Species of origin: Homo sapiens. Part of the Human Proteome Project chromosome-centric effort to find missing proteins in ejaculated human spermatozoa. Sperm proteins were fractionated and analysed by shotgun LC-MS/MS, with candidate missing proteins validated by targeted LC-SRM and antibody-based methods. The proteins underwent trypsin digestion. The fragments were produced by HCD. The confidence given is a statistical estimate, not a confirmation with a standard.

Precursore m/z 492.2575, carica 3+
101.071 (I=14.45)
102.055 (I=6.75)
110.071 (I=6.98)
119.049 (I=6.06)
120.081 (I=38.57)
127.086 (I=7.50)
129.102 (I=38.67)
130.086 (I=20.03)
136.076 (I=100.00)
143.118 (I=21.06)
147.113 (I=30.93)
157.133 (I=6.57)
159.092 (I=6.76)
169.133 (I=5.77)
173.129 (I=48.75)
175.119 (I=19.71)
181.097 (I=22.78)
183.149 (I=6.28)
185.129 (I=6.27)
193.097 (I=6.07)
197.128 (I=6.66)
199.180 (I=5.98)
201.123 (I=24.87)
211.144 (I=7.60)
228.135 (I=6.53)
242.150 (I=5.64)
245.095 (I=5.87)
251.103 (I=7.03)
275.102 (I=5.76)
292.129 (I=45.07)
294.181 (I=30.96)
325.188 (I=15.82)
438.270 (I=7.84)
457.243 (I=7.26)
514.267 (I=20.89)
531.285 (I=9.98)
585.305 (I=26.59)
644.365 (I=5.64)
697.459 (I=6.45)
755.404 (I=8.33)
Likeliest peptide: TVYQLN[Deamidated]GLAGYFK (80%) or TVYQ[Deamidated]LNGLAGYFK (20%)
The fragments leave the site open.
Measured neutral mass: 1473.751 Da
Fragment assignments (top candidate): 101.071 = immonium Q; 120.081 = immonium F; 129.102 = y1-H2O; 130.086 = y1-NH3; 136.076 = immonium Y; 147.113 = y1; 157.133 = LA-CO internal; 173.129 = a2; 185.129 = LA internal; 201.123 = b2; 242.150 = QL internal; 292.129 = YQ internal; 294.181 = y2; 457.243 = y3; 514.267 = y4; 585.305 = y5; 755.404 = y7